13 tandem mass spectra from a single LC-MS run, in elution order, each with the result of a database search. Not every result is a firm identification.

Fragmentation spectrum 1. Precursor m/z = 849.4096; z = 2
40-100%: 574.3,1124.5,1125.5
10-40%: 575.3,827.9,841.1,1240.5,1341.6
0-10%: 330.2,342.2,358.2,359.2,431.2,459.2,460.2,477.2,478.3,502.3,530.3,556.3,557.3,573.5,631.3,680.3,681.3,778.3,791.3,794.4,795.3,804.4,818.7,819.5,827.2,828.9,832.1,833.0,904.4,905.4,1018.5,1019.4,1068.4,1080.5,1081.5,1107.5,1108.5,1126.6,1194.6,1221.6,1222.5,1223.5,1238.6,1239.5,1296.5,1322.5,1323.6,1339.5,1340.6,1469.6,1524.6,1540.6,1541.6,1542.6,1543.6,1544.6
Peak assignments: 359.2 -> y3 +PSR; 460.2 -> y4 +T; 680.3 -> y6 +GY; 1124.5 -> y10; 1239.5 -> y11 +N[Deamidated]; 1340.6 -> y12 +T; 358.2 -> b1 +[TMT6plex]-Q; 459.2 -> b2 +T; 574.3 -> b3 +N[Deamidated]; 631.3 -> b4 +G; 791.3 -> b5 +C[Carbamidomethyl]; 904.4 -> b6 +L; 1018.5 -> b7 +N; 1238.6 -> b9 +GY; 1107.5 -> y10-NH3; 1222.5 -> y11-NH3; 556.3 -> b3-H2O; 557.3 -> b3-NH3; 330.2 -> a1; 575.3 -> b3 isotope; 681.3 -> y6 isotope; 1108.5 -> y10-NH3 isotope; 1223.5 -> y11-NH3 isotope
Putative IDs:
- [TMT6plex]-QTN[Deamidated]GC[Carbamidomethyl]LNGYTPSR (0.99)
Molecular formula: C67[13C]4H113N20[15N]O25S
From protein: Uridine-cytidine kinase 2 (UCK2, Q9BZX2)
Location: 237-249
Neutral mass: 1696.805 Da
Order taken from the database: G8-Y9, P11-R13

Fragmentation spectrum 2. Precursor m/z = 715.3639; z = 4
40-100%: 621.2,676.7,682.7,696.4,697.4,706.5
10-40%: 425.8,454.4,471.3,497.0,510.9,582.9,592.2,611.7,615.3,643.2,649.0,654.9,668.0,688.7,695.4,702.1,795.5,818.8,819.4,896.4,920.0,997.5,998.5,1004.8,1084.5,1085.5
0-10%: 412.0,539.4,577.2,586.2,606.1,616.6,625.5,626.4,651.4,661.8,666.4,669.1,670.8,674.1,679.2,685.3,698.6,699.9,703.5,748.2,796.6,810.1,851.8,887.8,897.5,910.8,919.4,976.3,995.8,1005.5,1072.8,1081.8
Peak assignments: 471.3 -> y4; 696.4 -> y6 +PQ; 795.5 -> y7 +V; 896.4 -> y8 +T; 997.5 -> y9 +T; 1084.5 -> y10 +S; 919.4 -> y17++; 1004.8 -> y19++ +GI; 626.4 -> b4; 425.8 -> b6++ +SH; 454.4 -> b7++ +G; 510.9 -> b8++ +I; 539.4 -> b9++ +G; 625.5 -> b11++ +TA; 818.8 -> b14++ +SWN; 592.2 -> b15+++ +H; 621.2 -> b16+++ +S; 654.9 -> b17+++ +T; 1081.8 -> b19++ +TV; 695.4 -> b5-H2O; 685.3 -> a5; 697.4 -> y6 isotope; 897.5 -> y8 isotope; 998.5 -> y9 isotope; 1085.5 -> y10 isotope
Putative IDs:
- [TMT6plex]-GPNQSHGIGTASWNHSTTVPQPQAR at M+1 (0.98)
Molecular formula: C119[13C]4H190N39[15N]O39
From protein: Homeobox and leucine zipper protein Homez (HOMEZ, Q8IX15)
Location: 236-260
Neutral mass: 2857.426 Da (M+1 peak)
Order taken from the database: G1-Q4, S5-H6, T10-A11, S12-N14, P20-Q21, P22-R25

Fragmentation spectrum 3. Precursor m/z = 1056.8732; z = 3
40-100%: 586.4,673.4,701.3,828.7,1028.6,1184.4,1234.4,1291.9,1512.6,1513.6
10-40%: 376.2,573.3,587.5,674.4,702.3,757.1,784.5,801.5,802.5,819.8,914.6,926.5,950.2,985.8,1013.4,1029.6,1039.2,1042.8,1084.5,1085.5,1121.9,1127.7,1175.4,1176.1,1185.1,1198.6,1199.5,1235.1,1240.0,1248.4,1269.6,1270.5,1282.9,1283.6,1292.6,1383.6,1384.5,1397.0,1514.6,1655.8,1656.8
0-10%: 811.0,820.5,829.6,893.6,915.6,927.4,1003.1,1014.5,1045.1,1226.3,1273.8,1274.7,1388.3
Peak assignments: 376.2 -> y1 +K[TMT6plex]; 586.4 -> y3 +PL; 673.4 -> y4 +S; 801.5 -> y5 +Q; 914.6 -> y6 +L; 1028.6 -> y7 +N; 1127.7 -> y8 +V; 1655.8 -> y13; 828.7 -> y13++; 950.2 -> y15++ +NE; 985.8 -> y16++ +A; 1042.8 -> y17++ +N; 1121.9 -> y19++ +SA; 1234.4 -> y21++ +PQ; 573.3 -> b3 +[TMT6plex]-NND; 701.3 -> b4 +Q; 926.5 -> b6 +PQ; 1013.4 -> b7 +S; 1084.5 -> b8 +A; 1198.6 -> b9 +N; 1269.6 -> b10 +A; 1383.6 -> b11 +N; 1512.6 -> b12 +E; 757.1 -> b12++; 1184.4 -> b20++; 1248.4 -> b21++ +Q; 1291.9 -> b22++ +S; 1397.0 -> b24++ +PL; 784.5 -> y5-NH3; 587.5 -> y3 isotope; 674.4 -> y4 isotope; 702.3 -> b4 isotope; 802.5 -> y5 isotope; 927.4 -> b6 isotope; 1014.5 -> b7 isotope; 1029.6 -> y7 isotope; 1085.5 -> b8 isotope; 1199.5 -> b9 isotope; 1384.5 -> b11 isotope; 1513.6 -> b12 isotope; 1656.8 -> y13 isotope
Putative IDs:
- [TMT6plex]-NNDQPQSANANEPQDSTVNLQSPLK[TMT6plex] at M+1 (0.90)
Molecular formula: C126[13C]8H217N37[15N]2O49
From protein: Zinc finger E-box-binding homeobox 1 (ZEB1, P37275)
Location: 658-682
Neutral mass: 3167.598 Da (M+1 peak)
Order taken from the database: N1-D3, P5-Q6, P13-T17, P23-L24

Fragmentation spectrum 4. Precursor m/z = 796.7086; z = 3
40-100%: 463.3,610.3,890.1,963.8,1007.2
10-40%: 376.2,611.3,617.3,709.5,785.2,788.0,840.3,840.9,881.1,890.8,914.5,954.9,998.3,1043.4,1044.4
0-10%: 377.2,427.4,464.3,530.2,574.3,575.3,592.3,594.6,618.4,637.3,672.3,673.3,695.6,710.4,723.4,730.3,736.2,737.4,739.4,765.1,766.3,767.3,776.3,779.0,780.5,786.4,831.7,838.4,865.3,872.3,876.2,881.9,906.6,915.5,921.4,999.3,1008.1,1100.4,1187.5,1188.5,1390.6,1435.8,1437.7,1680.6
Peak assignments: 376.2 -> y1 +K[TMT6plex]; 463.3 -> y2 +S; 610.3 -> y3 +F; 709.5 -> y4 +V; 838.4 -> y5 +E; 1188.5 -> b9; 1390.6 -> b11 +SD; 840.3 -> b13++ +C[Carbamidomethyl]E; 890.1 -> b14++ +V; 963.8 -> b15++ +F; 1007.2 -> b16++ +S; 881.1 -> b14-H2O++; 831.7 -> b13-H2O++ or b13-NH3++; 954.9 -> b15-H2O++ or b15-NH3++; 377.2 -> y1 isotope; 464.3 -> y2 isotope; 611.3 -> y3 isotope; 710.4 -> y4 isotope
Putative IDs:
- [TMT6plex]-WN[Deamidated]SPAEEGSSDC[Carbamidomethyl]EVFSK[TMT6plex] (0.25)
- none of these (0.75)
Neutral mass: 2387.104 Da

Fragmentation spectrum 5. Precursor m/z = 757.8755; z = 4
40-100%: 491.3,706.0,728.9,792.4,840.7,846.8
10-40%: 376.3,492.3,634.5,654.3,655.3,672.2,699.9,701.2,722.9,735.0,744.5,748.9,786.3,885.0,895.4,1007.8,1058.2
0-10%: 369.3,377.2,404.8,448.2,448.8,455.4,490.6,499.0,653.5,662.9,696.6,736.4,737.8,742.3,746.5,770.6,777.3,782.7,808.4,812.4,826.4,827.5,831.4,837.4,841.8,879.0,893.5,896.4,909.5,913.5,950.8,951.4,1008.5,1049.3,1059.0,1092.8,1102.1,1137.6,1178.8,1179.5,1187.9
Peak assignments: 376.3 -> y1 +K[TMT6plex]; 491.3 -> y2 +D; 654.3 -> y3 +Y; 826.4 -> y5 +AT; 913.5 -> y6 +S; 701.2 -> b4; 909.5 -> b6 +AH; 653.5 -> b9++ +PWL; 893.5 -> b13++; 951.4 -> b14++ +D; 634.5 -> b14+++; 1007.8 -> b15++ +L; 672.2 -> b15+++; 1058.2 -> b16++ +T; 706.0 -> b16+++; 735.0 -> b17+++ +S; 792.4 -> b19+++ +AT; 846.8 -> b20+++ +Y; 808.4 -> y5-H2O; 895.4 -> y6-H2O; 1178.8 -> b19-H2O++; 744.5 -> a5; 377.2 -> y1 isotope; 492.3 -> y2 isotope; 655.3 -> y3 isotope; 827.5 -> y5 isotope
Putative IDs:
- [TMT6plex]-RDAEAHPWLSDYDDLTSATYDK[TMT6plex] at M+1 (0.99)
Molecular formula: C128[13C]8H201N31[15N]2O45
From protein: Peroxisomal targeting signal 1 receptor (PEX5, P50542)
Location: 301-322
Neutral mass: 3027.473 Da (M+1 peak)
Order taken from the database: R1-E4, A5-H6, P7-L9, S10-D13, A18-T19

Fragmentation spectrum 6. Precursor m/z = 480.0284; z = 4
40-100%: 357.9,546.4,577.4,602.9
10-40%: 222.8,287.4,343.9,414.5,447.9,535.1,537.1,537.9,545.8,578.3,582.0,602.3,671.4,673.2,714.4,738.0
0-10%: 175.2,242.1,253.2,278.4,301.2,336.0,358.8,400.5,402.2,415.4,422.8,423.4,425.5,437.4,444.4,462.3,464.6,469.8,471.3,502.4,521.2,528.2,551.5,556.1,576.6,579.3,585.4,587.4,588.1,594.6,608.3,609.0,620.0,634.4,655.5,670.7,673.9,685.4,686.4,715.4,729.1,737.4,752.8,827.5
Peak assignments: 175.2 -> y1 +R; 444.4 -> y3 +LR; 222.8 -> y3++; 287.4 -> y4++ +E; 425.5 -> y6++ +FE; 545.8 -> y8++ +QL; 602.3 -> y9++ +L; 447.9 -> y10+++ +H; 301.2 -> b1 +[TMT6plex]-A; 577.4 -> b3 +IY; 714.4 -> b4 +H; 357.9 -> b4++; 827.5 -> b5 +L; 535.1 -> b7++ +QL; 673.2 -> b9++ +FE; 582.0 -> b12+++ +ELR; 414.5 -> b5++ or b2; 578.3 -> b3 isotope
Putative IDs:
- [TMT6plex]-AIYHLQLFEELRR (0.99)
Molecular formula: C86[13C]4H142N23[15N]O22
From protein: Pyruvate kinase PKM (PKM, P14618)
Location: 388-400
Neutral mass: 1916.084 Da
Termini: one end was not made by the enzyme
Order taken from the database: I2-Y3, Q6-L7, F8-E9, L11-R12

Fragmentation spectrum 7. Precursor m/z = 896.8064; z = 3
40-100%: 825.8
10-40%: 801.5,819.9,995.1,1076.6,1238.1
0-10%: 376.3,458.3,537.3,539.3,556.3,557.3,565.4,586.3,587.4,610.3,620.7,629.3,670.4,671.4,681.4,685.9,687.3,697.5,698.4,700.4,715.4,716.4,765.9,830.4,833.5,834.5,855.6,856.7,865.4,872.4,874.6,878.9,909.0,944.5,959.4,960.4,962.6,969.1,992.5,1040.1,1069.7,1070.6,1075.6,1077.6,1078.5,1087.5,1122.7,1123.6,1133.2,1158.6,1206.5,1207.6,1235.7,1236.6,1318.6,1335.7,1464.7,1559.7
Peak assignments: 376.3 -> y1 +K[TMT6plex]; 610.3 -> y3 +AY; 992.5 -> y7; 565.4 -> y8++ +H; 629.3 -> y9++ +Q; 685.9 -> y10++ +L; 765.9 -> y11++ +C[Carbamidomethyl]; 865.4 -> y13++ +QA; 909.0 -> y14++ +S; 944.5 -> y15++ +A; 995.1 -> y16++ +T; 1076.6 -> y17++ +Y; 1133.2 -> y18++ +L; 1238.1 -> y20++ +PI; 825.8 -> y20+++; 700.4 -> b6; 872.4 -> b8 +TA; 1158.6 -> b11 +SQA; 1318.6 -> b12 +C[Carbamidomethyl]; 1075.6 -> b20++; 819.9 -> y20-H2O+++; 801.5 -> b7 or y12++
Putative IDs:
- NVPILYTASQAC[Carbamidomethyl]LQHPDVAAYK[TMT6plex] (0.99)
Molecular formula: C118[13C]4H191N30[15N]O35S
From protein: Catenin alpha-1 (CTNNA1, P35221)
Location: 217-238
Neutral mass: 2687.397 Da
Order taken from the database: N1-V2, P3-I4, Q10-A11, P16-A19

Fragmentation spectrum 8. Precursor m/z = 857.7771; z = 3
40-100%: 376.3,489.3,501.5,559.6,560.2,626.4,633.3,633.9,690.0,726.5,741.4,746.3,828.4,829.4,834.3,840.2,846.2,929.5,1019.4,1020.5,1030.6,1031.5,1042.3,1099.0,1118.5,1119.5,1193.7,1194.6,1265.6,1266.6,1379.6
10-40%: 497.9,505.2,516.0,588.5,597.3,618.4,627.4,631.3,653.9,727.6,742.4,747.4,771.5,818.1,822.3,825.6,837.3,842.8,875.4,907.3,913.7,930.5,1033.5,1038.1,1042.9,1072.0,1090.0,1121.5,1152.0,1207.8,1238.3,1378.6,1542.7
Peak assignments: 376.3 -> y1 +K[TMT6plex]; 489.3 -> y2 +I; 626.4 -> y3 +H; 741.4 -> y4 +N[Deamidated]; 828.4 -> y5 +S; 929.5 -> y6 +T; 1030.6 -> y7 +T; 516.0 -> y7++; 1193.7 -> y8 +Y; 597.3 -> y8++; 653.9 -> y9++ +I; 913.7 -> y14++; 631.3 -> b4; 746.3 -> b5 +D; 875.4 -> b6 +E; 1019.4 -> b8 +SG; 1118.5 -> b9 +V; 559.6 -> b9++; 1265.6 -> b10 +F; 633.3 -> b10++; 1378.6 -> b11 +I; 690.0 -> b11++; 771.5 -> b12++ +Y; 822.3 -> b13++ +T; 1042.3 -> b17++; 1099.0 -> b18++ +I; 627.4 -> y3 isotope; 742.4 -> y4 isotope; 747.4 -> b5 isotope; 829.4 -> y5 isotope; 930.5 -> y6 isotope; 1031.5 -> y7 isotope; 1119.5 -> b9 isotope; 1266.6 -> b10 isotope
Putative IDs:
- [TMT6plex]-SGAWDESGVFIYTTSN[Deamidated]HIK[TMT6plex] (0.95)
Molecular formula: C111[13C]8H177N25[15N]2O36
From protein: Coatomer subunit alpha (COPA, P53621)
Location: 532-550
Neutral mass: 2570.309 Da
Order taken from the database: S1-W4, S7-G8

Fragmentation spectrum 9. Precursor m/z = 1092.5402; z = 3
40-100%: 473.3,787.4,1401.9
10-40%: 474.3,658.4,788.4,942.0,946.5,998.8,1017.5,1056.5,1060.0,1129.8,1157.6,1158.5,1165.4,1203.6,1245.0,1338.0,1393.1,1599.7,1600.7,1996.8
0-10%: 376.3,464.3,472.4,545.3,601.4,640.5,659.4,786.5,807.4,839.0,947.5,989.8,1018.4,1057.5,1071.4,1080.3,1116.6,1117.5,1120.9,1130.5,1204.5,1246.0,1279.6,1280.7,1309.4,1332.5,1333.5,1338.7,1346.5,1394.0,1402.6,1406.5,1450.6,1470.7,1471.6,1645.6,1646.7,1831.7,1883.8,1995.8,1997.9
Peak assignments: 376.3 -> y1 +K[TMT6plex]; 473.3 -> y2 +P; 601.4 -> y3 +Q; 786.5 -> y5 +QG; 946.5 -> y6 +C[Carbamidomethyl]; 1017.5 -> y7 +A; 1116.6 -> y8 +V; 1279.6 -> y9 +Y; 1060.0 -> y17++; 464.3 -> b2 +[TMT6plex]-FS; 787.4 -> b5 +PPE; 1056.5 -> b8 +PGD; 1157.6 -> b9 +T; 1470.7 -> b12 +PTD; 1599.7 -> b13 +E; 942.0 -> b16++ +PDA; 1995.8 -> b17 +L; 998.8 -> b17++; 1129.8 -> b19++ +YV; 1165.4 -> b20++ +A; 1338.0 -> b23++ +C[Carbamidomethyl]QG; 1401.9 -> b24++ +Q; 1338.7 -> b11-NH3; 658.4 -> y4 or b4; 1245.0 -> b21++ or y21++; 1393.1 -> b24-H2O++ or b24-NH3++; 474.3 -> y2 isotope; 788.4 -> b5 isotope; 947.5 -> y6 isotope; 1018.4 -> y7 isotope; 1057.5 -> b8 isotope; 1117.5 -> y8 isotope; 1158.5 -> b9 isotope; 1280.7 -> y9 isotope; 1600.7 -> b13 isotope
Putative IDs:
- [TMT6plex]-FSPPEPGDTPTDEPDALYVAC[Carbamidomethyl]QGQPK[TMT6plex] at M+1 (0.99)
Molecular formula: C139[13C]8H222N32[15N]2O48S
From protein: Histone-lysine N-methyltransferase 2D (KMT2D, O14686)
Location: 372-397
Neutral mass: 3274.599 Da (M+1 peak)
Order taken from the database: F1-S2, P3-E5, P6-D8, P10-D12, P14-A16, Q22-G23

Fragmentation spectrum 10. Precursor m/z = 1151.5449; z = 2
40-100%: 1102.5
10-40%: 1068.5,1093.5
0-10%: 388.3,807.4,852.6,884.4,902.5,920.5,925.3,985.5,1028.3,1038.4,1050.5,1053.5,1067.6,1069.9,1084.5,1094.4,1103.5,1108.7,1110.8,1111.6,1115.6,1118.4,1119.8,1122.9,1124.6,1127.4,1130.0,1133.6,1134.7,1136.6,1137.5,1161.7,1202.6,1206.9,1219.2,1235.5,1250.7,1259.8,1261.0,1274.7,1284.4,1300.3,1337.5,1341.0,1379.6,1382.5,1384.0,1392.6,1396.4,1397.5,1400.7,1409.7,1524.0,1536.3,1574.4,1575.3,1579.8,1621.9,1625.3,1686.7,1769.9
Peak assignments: 884.4 -> y8; 1068.5 -> y10 +PS; 1067.6 -> b9; 902.5 -> b8-H2O; 1136.6 -> b10-H3PO4; 1621.9 -> b15-H3PO4; 1102.5 -> precursor-H3PO4++
Putative IDs:
- [TMT6plex]-SASSASSLFS[Phospho]PSSTLFSSSR (0.90)
Molecular formula: C92[13C]4H154N24[15N]O38P
From protein: Pumilio homolog 1 (PUM1, Q14671)
Location: 797-816
Neutral mass: 2301.075 Da
Order taken from the database: S1-F9, P11-S12, S13-R20

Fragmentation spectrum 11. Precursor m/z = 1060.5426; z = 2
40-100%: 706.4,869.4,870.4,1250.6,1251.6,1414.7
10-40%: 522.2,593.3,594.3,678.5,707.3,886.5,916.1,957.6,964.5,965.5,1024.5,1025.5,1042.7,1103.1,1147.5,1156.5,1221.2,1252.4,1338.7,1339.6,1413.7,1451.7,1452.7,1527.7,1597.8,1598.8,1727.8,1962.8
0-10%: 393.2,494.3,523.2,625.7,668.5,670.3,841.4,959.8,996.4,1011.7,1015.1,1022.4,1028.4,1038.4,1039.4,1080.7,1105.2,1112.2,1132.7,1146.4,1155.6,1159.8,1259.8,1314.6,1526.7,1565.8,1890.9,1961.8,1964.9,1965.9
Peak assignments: 1024.5 -> y9; 1250.6 -> y11 +PE; 625.7 -> y11++; 1413.7 -> y12 +Y; 1526.7 -> y13 +I; 1597.8 -> y14 +A; 393.2 -> b1 +[TMT6plex]-Y; 522.2 -> b2 +E; 593.3 -> b3 +A; 706.4 -> b4 +I; 869.4 -> b5 +Y; 1338.7 -> b10; 1451.7 -> b11 +I; 494.3 -> a2; 678.5 -> a4; 841.4 -> a5; 523.2 -> b2 isotope; 594.3 -> b3 isotope; 707.3 -> b4 isotope; 1452.7 -> b11 isotope
Putative IDs:
- [TMT6plex]-YEAIYPETAAILGYC[Carbamidomethyl]R at M+1 (0.99)
Molecular formula: C94[13C]4H148N21[15N]O28S
From protein: DNA repair protein complementing XP-C cells (XPC, Q01831)
Location: 656-671
Neutral mass: 2119.071 Da (M+1 peak)
Order taken from the database: P6-E7, T8-A10, L12-R16

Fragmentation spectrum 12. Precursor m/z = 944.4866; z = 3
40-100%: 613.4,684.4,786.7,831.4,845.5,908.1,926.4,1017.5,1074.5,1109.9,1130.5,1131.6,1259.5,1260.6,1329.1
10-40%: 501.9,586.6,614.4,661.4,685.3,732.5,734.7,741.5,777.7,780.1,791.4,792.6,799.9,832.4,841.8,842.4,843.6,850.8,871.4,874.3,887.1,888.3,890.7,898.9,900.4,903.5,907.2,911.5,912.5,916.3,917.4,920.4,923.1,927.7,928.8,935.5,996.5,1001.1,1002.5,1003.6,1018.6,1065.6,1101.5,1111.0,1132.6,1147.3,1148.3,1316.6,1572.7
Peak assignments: 613.4 -> y5; 684.4 -> y6 +A; 831.4 -> y7 +M[Oxidation]; 1017.5 -> y8 +W; 1130.5 -> y9 +L; 1316.6 -> y11 +SV; 786.7 -> y14++ +PTG; 903.5 -> b6; 1002.5 -> b7 +V; 1131.6 -> b8 +E; 1259.5 -> b9 +Q; 1109.9 -> b18++; 1329.1 -> b22++; 850.8 -> b14++ or y15++; 614.4 -> y5 isotope; 685.3 -> y6 isotope; 832.4 -> y7 isotope; 1003.6 -> b7 isotope; 1018.6 -> y8 isotope; 1132.6 -> b8 isotope; 1260.6 -> b9 isotope
Putative IDs:
- [TMT6plex]-WSGSQQVEQPTGSVLWM[Oxidation]APEVIR at M+1 (0.80)
- [TMT6plex]-WSGSQQVEQ[Deamidated]PTGSVLWM[Oxidation]APEVIR (0.10)
From protein: RAF proto-oncogene serine/threonine-protein kinase (RAF1, P04049)
Location: 496-518
Neutral mass: 2830.438 Da (M+1 peak)

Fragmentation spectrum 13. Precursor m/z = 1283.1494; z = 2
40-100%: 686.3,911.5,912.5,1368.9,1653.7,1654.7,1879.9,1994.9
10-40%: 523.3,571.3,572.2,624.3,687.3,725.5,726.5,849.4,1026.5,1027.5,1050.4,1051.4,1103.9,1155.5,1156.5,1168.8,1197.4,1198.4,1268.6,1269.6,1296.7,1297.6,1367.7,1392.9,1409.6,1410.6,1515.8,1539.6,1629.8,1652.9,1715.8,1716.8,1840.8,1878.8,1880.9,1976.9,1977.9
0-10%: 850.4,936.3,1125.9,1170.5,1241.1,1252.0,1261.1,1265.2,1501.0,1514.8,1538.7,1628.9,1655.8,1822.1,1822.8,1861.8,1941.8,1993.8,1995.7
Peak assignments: 523.3 -> y2 +FK[TMT6plex]; 624.3 -> y3 +T; 725.5 -> y4 +T; 911.5 -> y6 +SV; 1026.5 -> y7 +D; 1155.5 -> y8 +E; 1268.6 -> y9 +I; 1367.7 -> y10 +V; 1514.8 -> y11 +F; 1628.9 -> y12 +N; 1715.8 -> y13 +S; 1878.8 -> y14 +Y; 1993.8 -> y15 +D; 571.3 -> b3 +[TMT6plex]-EPD; 686.3 -> b4 +D; 849.4 -> b5 +Y; 936.3 -> b6 +S; 1050.4 -> b7 +N; 1197.4 -> b8 +F; 1296.7 -> b9 +V; 1409.6 -> b10 +I; 1538.7 -> b11 +E; 1653.7 -> b12 +D; 1976.9 -> y15-NH3; 1822.8 -> b14-NH3; 572.2 -> b3 isotope; 687.3 -> b4 isotope; 726.5 -> y4 isotope; 1198.4 -> b8 isotope; 1269.6 -> y9 isotope; 1297.6 -> b9 isotope; 1410.6 -> b10 isotope; 1977.9 -> y15-NH3 isotope
Putative IDs:
- [TMT6plex]-EPDDYSNFVIEDSVTTFK[TMT6plex] at M+1 (0.55)
- [TMT6plex]-EPDDYSN[Deamidated]FVIEDSVTTFK[TMT6plex] (0.45)
From protein: Ras GTPase-activating protein 2 (RASA2, Q15283)
Location: 792-809
Neutral mass: 2564.284 Da (M+1 peak)

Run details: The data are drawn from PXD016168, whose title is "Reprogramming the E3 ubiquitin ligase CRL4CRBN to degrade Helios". Source species: Homo sapiens. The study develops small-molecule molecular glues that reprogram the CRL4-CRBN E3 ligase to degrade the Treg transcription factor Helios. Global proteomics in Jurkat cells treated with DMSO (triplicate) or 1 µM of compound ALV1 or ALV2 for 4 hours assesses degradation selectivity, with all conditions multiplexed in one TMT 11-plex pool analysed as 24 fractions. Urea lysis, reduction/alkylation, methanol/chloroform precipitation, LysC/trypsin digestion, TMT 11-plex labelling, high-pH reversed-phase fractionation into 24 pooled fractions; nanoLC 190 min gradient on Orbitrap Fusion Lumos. Conditions of this sample: run type: fraction series; strain: Jurkat; material: cells; health: T-cell acute lymphoblastic leukemia cell line; time: 4 hours; tmt channels: vehicle (DMSO) x3, ALV1 1 µM, ALV2 1 µM; fraction: 5. The digest was prepared with trypsin. The measurements used Orbitrap Fusion Lumos as the mass spectrometer and CID for fragmentation. Expect fragment mass errors of up to 0.5 m/z.